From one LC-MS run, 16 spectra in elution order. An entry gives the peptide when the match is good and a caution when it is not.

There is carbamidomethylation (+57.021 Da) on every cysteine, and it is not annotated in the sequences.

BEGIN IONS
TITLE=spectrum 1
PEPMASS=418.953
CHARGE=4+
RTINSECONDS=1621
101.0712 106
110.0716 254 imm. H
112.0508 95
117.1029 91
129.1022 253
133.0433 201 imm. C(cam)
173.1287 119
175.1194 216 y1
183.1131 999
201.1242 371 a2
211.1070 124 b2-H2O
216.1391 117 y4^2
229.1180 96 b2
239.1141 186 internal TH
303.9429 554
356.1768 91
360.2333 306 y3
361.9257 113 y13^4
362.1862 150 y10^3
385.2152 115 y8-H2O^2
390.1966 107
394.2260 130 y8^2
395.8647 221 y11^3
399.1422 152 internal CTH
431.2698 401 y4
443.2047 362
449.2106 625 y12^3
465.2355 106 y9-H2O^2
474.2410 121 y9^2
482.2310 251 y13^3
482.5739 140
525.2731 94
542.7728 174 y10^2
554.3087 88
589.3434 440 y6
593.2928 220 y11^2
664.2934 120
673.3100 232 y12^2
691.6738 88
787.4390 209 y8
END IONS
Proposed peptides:
1) EVVCTHCPTGTAGKR (almost certain, 99%)

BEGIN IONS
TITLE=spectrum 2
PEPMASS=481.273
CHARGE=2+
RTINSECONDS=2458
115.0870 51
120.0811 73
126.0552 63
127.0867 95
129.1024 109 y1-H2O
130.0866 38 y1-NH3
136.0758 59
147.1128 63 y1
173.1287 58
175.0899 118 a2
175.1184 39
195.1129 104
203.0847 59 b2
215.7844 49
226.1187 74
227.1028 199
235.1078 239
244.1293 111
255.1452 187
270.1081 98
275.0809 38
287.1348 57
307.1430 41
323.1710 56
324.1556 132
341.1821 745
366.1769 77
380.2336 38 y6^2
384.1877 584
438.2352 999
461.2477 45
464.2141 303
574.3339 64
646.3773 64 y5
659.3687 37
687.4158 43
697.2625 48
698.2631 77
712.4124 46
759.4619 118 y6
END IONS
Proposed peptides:
1) AMIEKLEK (highly likely, 90%)

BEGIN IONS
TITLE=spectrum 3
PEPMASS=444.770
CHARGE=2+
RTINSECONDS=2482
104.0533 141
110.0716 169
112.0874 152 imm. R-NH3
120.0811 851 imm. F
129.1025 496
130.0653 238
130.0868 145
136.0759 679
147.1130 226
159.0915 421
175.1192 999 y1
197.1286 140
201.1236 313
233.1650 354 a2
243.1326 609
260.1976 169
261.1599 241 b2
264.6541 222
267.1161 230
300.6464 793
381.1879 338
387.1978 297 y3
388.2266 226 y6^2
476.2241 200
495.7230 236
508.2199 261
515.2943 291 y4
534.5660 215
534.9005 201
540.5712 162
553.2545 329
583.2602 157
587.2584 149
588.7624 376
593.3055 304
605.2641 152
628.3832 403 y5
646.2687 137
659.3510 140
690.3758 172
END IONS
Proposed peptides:
1) IFIKPDR (almost certain, 99%)

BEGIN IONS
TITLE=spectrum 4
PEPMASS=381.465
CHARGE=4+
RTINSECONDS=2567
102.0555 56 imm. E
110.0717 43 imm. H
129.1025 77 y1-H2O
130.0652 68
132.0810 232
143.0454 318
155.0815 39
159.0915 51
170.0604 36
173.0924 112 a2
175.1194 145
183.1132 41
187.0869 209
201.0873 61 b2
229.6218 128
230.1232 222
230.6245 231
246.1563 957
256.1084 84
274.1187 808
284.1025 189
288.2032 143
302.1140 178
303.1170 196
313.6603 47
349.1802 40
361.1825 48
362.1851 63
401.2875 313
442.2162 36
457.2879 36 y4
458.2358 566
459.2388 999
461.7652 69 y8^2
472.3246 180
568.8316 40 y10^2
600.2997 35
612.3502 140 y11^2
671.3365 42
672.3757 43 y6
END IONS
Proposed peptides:
1) AEVSTIHLQSPGRK (highly likely, 90%)
Further peaks fit a co-eluting peptide: LKDENAALIR (3+), giving y1 (175.1194); y2 (288.2032); y3 (401.2875); y4 (472.3246); b5 (600.2997); b6 (671.3365)

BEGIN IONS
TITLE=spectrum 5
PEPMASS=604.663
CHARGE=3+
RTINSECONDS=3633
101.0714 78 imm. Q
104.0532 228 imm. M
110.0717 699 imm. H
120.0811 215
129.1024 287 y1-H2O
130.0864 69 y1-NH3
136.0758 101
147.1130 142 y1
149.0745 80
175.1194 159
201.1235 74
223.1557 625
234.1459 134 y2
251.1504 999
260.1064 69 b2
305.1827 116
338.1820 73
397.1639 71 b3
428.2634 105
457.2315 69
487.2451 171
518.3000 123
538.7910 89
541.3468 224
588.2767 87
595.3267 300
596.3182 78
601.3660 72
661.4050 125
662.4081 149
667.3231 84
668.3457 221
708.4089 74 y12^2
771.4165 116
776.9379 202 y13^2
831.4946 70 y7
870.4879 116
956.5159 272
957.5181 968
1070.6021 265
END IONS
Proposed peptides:
1) MQHLEQTLNKELISK (highly likely, 90%)

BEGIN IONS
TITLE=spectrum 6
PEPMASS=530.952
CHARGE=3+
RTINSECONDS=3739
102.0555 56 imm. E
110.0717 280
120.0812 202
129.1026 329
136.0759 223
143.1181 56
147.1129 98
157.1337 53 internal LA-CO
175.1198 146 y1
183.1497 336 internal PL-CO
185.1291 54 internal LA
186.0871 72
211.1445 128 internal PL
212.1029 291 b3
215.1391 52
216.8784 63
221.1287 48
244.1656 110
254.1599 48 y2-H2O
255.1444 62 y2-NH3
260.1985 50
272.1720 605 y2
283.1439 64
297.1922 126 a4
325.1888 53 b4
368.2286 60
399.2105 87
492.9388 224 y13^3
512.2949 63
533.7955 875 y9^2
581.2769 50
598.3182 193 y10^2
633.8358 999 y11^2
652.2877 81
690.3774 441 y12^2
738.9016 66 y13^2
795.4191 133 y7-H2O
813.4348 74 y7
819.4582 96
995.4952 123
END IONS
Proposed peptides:
1) GGPLAEPRPLMAEPR (almost certain, 99%)

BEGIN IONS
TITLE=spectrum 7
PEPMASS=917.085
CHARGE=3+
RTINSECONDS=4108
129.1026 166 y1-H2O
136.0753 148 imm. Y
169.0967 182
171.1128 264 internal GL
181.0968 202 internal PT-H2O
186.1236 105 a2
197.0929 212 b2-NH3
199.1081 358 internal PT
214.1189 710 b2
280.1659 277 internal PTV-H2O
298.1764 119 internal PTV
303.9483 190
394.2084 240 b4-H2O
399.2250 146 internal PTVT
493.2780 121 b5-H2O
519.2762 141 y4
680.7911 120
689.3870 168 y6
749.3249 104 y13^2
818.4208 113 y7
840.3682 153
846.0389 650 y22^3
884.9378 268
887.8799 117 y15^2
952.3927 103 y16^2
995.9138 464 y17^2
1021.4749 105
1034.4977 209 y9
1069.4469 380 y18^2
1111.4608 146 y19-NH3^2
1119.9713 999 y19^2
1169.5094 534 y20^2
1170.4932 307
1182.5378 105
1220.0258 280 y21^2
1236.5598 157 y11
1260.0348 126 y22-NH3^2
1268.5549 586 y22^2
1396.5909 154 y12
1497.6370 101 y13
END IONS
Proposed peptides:
1) VNPTVTFSENYTCSDSEEGLEKDK (highly likely, 90%)

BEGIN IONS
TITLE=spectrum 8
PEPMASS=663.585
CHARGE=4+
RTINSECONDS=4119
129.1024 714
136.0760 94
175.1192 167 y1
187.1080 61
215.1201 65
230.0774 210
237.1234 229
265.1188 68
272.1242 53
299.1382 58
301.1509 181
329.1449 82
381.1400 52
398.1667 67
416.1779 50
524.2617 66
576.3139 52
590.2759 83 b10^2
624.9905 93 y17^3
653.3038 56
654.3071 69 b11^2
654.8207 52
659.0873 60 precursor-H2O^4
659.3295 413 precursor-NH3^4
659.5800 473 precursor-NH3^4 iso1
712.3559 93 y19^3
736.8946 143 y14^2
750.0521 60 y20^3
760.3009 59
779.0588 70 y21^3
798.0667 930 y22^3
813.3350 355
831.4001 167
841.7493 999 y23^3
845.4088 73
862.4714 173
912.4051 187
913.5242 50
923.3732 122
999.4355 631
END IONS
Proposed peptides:
1) KMGSIFDREDQTSSRPGSLAALER (highly likely, 90%)
Further peaks fit a co-eluting peptide: GGDVSVCEWYR (2+), giving b3 (230.0774); b4 (329.1449); b5 (416.1779); y3 (524.2617); y4 (653.3038); y5 (813.3350); y6 (912.4051); y7 (999.4355)

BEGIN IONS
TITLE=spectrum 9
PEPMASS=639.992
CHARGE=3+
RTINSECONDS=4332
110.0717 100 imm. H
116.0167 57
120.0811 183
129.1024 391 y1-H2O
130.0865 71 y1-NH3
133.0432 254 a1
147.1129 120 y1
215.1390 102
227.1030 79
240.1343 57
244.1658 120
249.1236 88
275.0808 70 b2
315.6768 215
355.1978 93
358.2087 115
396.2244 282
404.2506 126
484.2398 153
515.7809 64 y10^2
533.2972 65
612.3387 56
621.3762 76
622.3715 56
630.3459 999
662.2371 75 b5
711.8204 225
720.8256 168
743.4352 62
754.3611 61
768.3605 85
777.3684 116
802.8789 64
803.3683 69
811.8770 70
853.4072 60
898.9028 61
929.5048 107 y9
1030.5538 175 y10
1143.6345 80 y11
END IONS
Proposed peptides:
1) CNQCVIITSSSHLLGTK (highly likely, 90%)

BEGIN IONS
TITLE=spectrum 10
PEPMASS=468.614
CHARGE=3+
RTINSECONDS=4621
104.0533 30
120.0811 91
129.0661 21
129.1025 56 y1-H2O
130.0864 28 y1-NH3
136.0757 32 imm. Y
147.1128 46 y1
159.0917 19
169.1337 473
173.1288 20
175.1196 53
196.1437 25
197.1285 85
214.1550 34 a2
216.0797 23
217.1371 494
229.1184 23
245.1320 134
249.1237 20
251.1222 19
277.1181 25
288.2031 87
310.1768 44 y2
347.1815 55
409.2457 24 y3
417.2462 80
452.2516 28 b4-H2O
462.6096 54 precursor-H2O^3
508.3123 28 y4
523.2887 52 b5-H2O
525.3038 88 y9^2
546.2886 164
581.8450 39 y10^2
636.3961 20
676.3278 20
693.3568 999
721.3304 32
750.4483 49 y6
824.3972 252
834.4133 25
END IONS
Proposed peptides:
1) QIIDAINKVVYK (highly likely, 90%)
Further peaks fit a co-eluting peptide: LMFEELR (2+), giving y1 (175.1196); b2 (245.1320); y2 (288.2031); y3 (417.2462); y4 (546.2886); y5 (693.3568); y6 (824.3972)

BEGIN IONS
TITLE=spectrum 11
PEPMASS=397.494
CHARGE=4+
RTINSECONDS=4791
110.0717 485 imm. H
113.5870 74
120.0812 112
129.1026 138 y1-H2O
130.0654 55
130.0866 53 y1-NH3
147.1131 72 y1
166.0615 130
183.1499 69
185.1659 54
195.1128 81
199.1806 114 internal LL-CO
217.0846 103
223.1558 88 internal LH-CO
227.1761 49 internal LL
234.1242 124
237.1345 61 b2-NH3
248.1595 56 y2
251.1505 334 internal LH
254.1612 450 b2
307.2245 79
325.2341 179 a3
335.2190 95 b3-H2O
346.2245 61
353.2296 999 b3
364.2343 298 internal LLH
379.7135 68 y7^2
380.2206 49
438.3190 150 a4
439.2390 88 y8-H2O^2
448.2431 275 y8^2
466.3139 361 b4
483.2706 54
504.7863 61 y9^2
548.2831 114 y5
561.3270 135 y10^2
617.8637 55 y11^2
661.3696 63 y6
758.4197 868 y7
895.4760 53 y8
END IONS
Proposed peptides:
1) RPVLLLHPLGGWTK (almost certain, 99%)

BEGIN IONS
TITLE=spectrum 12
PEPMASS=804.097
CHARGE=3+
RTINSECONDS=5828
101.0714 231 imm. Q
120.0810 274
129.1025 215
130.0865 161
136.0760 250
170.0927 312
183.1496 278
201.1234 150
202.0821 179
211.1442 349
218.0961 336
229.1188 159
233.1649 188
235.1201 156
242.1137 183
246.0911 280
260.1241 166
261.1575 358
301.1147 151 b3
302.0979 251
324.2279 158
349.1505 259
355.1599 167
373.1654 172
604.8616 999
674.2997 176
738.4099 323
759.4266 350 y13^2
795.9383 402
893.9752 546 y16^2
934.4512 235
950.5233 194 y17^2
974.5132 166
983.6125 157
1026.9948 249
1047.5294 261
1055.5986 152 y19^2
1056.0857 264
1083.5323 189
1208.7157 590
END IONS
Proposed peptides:
1) DGQPILPGDPHILLQEDGQVLR (about even, 60%)

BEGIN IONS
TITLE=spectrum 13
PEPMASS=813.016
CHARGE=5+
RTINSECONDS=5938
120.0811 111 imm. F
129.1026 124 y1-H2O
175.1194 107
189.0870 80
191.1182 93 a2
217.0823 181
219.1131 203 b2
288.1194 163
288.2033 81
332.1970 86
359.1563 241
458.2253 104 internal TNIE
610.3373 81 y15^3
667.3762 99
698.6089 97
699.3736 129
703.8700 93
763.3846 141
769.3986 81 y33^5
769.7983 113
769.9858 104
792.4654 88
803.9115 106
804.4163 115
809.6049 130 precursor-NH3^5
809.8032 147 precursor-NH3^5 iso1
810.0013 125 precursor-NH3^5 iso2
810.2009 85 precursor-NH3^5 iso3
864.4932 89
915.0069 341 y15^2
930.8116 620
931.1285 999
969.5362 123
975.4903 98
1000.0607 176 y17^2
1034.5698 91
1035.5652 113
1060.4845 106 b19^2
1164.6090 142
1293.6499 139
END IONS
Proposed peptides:
1) FAHTNIESLVKEYDDNGEGITIFRPLHLANKFEDK (about even, 60%)

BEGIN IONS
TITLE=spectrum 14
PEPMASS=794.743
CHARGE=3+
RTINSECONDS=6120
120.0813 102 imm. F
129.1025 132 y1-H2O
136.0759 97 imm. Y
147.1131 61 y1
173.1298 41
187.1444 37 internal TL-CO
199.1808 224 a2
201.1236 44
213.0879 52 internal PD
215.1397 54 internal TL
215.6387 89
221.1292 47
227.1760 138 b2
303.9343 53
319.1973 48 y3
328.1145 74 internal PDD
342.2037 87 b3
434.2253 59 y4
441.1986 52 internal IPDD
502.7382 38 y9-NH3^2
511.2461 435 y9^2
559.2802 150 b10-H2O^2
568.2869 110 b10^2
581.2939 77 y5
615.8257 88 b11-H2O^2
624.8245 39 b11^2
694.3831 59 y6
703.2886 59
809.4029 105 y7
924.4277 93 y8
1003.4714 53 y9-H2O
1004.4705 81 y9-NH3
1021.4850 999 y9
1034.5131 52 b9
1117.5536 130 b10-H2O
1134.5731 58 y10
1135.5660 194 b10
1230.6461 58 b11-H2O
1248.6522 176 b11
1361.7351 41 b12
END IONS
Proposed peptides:
1) LLDYSDKQATLIPDDLFDATK (almost certain, 99%)

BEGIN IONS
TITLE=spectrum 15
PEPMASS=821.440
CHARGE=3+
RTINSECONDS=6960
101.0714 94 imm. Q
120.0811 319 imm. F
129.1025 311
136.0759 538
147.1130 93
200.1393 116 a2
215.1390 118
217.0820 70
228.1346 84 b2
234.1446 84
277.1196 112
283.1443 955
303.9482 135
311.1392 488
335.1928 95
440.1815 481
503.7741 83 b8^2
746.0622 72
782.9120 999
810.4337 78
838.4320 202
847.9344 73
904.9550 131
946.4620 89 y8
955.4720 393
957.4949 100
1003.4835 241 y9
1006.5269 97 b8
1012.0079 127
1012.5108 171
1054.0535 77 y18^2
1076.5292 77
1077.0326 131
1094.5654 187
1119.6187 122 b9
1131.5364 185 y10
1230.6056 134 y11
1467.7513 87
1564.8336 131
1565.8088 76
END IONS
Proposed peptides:
1) NLKEIFFNILVQGAEEANKER (highly likely, 90%)
Further peaks fit a co-eluting peptide: YFEITDEPPYIHFLNTFTSK (3+), giving y1 (147.1130); y2 (234.1446); b2 (311.1392); y3 (335.1928); b3 (440.1815); y7 (810.4337); y9 (1094.5654)

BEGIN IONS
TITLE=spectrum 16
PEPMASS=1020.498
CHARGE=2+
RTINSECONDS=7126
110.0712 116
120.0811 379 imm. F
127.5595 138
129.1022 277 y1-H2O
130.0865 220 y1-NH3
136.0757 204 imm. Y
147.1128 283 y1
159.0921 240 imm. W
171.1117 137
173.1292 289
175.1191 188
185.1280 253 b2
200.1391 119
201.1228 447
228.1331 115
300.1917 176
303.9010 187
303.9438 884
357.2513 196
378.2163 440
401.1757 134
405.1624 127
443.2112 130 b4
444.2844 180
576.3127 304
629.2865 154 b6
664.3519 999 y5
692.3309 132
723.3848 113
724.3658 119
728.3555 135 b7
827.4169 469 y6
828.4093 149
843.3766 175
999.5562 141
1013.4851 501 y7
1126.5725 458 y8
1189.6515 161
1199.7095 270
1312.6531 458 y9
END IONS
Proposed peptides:
1) LAEEADVWLWYPCFIK (almost certain, 99%)

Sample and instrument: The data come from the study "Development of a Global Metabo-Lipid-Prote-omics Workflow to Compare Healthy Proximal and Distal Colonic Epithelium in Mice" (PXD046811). This sample is of Mus musculus origin. Sample details: genotype: wild type; health: healthy. Proteolysis was carried out with trypsin. Data were collected with HCD fragmentation on Q Exactive HF-X.